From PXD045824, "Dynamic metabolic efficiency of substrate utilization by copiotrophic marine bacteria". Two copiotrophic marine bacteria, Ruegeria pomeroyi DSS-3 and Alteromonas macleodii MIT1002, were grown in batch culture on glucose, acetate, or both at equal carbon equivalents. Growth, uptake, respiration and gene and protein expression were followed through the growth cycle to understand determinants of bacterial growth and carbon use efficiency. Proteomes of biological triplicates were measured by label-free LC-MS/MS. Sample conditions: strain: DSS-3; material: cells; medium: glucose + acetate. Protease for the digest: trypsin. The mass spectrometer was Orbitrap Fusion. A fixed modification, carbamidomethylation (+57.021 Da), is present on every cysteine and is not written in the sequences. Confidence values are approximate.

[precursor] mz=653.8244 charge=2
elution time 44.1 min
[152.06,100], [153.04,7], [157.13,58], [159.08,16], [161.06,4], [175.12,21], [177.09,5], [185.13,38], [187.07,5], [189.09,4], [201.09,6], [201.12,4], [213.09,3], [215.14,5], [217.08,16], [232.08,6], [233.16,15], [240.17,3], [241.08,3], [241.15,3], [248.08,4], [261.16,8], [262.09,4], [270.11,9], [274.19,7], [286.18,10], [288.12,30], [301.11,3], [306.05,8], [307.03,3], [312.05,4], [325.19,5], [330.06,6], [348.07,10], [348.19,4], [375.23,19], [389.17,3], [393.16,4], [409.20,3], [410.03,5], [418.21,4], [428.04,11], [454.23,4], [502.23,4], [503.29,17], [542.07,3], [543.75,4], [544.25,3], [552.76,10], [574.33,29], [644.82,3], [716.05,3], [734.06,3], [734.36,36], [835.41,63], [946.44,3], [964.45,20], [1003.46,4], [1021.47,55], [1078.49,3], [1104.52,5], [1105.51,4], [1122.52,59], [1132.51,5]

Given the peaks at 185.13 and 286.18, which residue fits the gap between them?
The residue mass of threonine (T) is 101.05, which matches the gap of 101.05.

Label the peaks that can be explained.
157.13 a2+ | 159.08 internal TG | 175.12 y1+ | 185.13 b2+ | 187.07 internal GE | 201.12 internal TV | 215.14 internal LT | 262.09 internal TC | 270.11 internal TGE-H2O | 274.19 y2+ | 286.18 b3+ | 288.12 internal TGE | 325.19 b4-H2O+ | 375.23 y3+ | 389.17 internal TGET | 409.20 y7-H2O++ | 418.21 y7++ | 454.23 b5-H2O+ | 502.23 y9-H2O++ | 503.29 y4+ | 552.76 y10-H2O++ | 574.33 y5+ | 644.82 precursor-H2O++ | 734.36 y6+ | 835.41 y7+ | 946.44 y8-H2O+ | 964.45 y8+ | 1003.46 y9-H2O+ | 1021.47 y9+ | 1122.52 y10+

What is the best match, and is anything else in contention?
ALTGETCAQTVR (firm, 99%)

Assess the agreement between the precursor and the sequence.
Compared with the calculated m/z (653.8246), the error amounts to -0.3 ppm.

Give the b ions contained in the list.
b2 and b3.

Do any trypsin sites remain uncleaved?
Missed cleavages: none.